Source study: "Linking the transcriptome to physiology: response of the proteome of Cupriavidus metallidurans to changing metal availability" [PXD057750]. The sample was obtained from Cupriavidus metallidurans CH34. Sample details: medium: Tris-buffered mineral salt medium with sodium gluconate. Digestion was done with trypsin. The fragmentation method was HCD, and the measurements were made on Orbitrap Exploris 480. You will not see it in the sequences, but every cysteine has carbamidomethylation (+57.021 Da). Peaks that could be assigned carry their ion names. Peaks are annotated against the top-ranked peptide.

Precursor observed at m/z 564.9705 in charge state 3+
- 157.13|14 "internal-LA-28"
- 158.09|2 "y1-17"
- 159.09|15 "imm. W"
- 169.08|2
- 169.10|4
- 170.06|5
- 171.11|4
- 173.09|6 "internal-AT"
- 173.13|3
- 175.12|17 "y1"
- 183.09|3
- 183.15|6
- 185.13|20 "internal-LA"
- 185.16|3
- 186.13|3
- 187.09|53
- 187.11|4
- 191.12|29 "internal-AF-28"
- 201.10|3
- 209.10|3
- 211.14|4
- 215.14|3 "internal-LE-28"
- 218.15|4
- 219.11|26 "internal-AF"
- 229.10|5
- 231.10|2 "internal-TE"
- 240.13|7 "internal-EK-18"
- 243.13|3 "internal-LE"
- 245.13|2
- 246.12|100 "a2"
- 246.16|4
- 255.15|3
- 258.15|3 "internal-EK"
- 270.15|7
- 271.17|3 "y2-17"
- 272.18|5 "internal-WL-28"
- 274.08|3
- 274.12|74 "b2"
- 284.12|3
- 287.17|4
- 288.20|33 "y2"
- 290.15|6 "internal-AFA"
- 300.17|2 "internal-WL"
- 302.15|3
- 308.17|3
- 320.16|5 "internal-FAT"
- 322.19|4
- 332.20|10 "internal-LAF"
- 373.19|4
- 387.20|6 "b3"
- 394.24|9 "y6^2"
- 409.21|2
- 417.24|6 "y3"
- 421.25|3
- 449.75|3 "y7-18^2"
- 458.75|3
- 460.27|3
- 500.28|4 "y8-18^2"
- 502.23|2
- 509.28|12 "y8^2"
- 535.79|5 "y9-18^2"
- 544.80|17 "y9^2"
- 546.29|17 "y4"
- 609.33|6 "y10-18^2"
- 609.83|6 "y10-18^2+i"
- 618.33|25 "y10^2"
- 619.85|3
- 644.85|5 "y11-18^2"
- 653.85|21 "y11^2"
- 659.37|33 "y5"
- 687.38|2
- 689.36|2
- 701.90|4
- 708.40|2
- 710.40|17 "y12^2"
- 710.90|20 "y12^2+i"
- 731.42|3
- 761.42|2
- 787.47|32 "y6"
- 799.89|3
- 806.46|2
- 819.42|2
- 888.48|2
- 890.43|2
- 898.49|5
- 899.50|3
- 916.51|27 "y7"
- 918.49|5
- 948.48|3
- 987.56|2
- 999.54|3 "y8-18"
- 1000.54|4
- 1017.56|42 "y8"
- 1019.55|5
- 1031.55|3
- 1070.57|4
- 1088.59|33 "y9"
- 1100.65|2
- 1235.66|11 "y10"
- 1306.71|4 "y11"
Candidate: SWLAFATEKLEELR (99%)
Modifications: none | Precursor error: +0.8 ppm | Explained intensity: 77% | Taxon: Cupriavidus metallidurans | Precursor neutral mass: 1691.890 Da